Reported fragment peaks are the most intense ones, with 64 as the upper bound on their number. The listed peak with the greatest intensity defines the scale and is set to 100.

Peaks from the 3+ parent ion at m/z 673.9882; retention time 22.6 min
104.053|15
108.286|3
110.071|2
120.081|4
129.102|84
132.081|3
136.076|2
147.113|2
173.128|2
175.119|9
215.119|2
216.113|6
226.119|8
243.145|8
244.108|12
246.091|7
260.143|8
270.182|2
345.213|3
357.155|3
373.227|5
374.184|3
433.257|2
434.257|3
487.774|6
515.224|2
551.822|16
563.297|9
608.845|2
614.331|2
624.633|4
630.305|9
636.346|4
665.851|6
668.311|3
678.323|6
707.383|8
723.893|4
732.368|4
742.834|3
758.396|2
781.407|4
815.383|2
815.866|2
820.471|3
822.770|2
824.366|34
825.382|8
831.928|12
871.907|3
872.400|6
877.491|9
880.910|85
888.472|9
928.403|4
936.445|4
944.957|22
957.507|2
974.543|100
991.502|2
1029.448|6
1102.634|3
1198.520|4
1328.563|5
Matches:
#1 MKIYRPSDTCFDEMKR - 99%
PTMs: none; Elemental formula: C86H138N24O26S3; Cleavages seen: 11 of 15; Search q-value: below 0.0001; Neutral mass: 2018.943 Da; Residues the ladder does not order: P6-D8, C10-F11, M14-K15
Assignments:
104.053|15 = immonium M
108.286|3 = ?
110.071|2 = ?
120.081|4 = immonium F
129.102|84 = ?
132.081|3 = ?
136.076|2 = immonium Y
147.113|2 = ?
173.128|2 = ?
175.119|9 = y1
215.119|2 = ?
216.113|6 = ?
226.119|8 = ?
243.145|8 = ?
244.108|12 = ?
246.091|7 = ?
260.143|8 = b2
270.182|2 = ?
345.213|3 = ?
357.155|3 = ?
373.227|5 = b3
374.184|3 = ?
433.257|2 = internal IYR
434.257|3 = y3
487.774|6 = ?
515.224|2 = y8 2+
551.822|16 = ?
563.297|9 = y4
608.845|2 = ?
614.331|2 = ?
624.633|4 = ?
630.305|9 = y15 3+
636.346|4 = ?
665.851|6 = ?
668.311|3 = parent-NH3 3+
678.323|6 = y5
707.383|8 = ?
723.893|4 = ?
732.368|4 = ?
742.834|3 = y12 2+
758.396|2 = ?
781.407|4 = ?
815.383|2 = ?
815.866|2 = ?
820.471|3 = ?
822.770|2 = ?
824.366|34 = y13 2+
825.382|8 = ?
831.928|12 = ?
871.907|3 = y14-H2O 2+
872.400|6 = y14-NH3 2+
877.491|9 = ?
880.910|85 = y14 2+
888.472|9 = ?
928.403|4 = y7
936.445|4 = y15-NH3 2+
944.957|22 = y15 2+
957.507|2 = ?
974.543|100 = ?
991.502|2 = b8
1029.448|6 = y8
1102.634|3 = ?
1198.520|4 = ?
1328.563|5 = y11
Likely interfering peptide: MNKPGLAALNYR, 2+, precursor 674.37. Ions: 246.091 is b2, 374.184 is b3, 636.346 is y5, 707.383 is y6, 820.471 is y7, 877.491 is y8, 974.543 is y9, 1102.634 is y10

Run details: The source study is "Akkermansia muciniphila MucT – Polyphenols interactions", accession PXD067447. The origin of the sample is Akkermansia muciniphila ATCC BAA-835. Conditions of this sample: strain: MucT (ATCC BAA-835); material: cells; medium: basal medium; treatment: vehicle control; time: 21 h. Enzymatic digestion was performed using trypsin. Instrument: Orbitrap Exploris 480 (fragmentation by HCD).